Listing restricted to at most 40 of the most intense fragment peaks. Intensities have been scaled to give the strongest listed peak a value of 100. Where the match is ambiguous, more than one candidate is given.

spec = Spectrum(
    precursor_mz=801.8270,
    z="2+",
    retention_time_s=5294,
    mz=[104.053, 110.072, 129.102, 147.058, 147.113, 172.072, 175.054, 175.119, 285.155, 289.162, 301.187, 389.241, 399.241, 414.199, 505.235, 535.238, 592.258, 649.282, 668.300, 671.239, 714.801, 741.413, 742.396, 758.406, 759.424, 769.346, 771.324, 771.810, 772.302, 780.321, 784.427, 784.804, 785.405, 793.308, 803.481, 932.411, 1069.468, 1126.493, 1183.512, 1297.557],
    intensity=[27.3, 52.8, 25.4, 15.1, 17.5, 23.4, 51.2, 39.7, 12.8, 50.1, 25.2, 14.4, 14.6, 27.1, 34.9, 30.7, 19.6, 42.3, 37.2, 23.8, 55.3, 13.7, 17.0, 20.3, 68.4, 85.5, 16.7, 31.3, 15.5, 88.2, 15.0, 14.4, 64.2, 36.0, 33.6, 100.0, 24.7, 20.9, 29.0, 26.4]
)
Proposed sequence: [+43.0058]-MMNGGHYTYSENR
Match probability: 99%
Molecular formula: C65H95N21O23S2
Mass error: +2.7 ppm
Protein's organism: Homo sapiens
Neutral mass: 1601.639 Da
Fragment annotation: 104.053 -> M immonium, 110.072 -> H immonium, 147.058 -> a1, 172.072 -> internal NG, 175.054 -> b1, 175.119 -> y1, 289.162 -> y2, 505.235 -> y4, 535.238 -> y8(2+), 592.258 -> y10(2+), 649.282 -> y11(2+), 668.300 -> y5, 671.239 -> b6, 714.801 -> y12(2+), 769.346 -> y6, 793.308 -> parent-NH3(2+), 932.411 -> y7, 1069.468 -> y8, 1126.493 -> y9, 1183.512 -> y10, 1297.557 -> y11

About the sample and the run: The sample originates from Homo sapiens. Conditions of this sample: material: cell line; strain: SNU119. Proteolysis: trypsin. These are HCD spectra.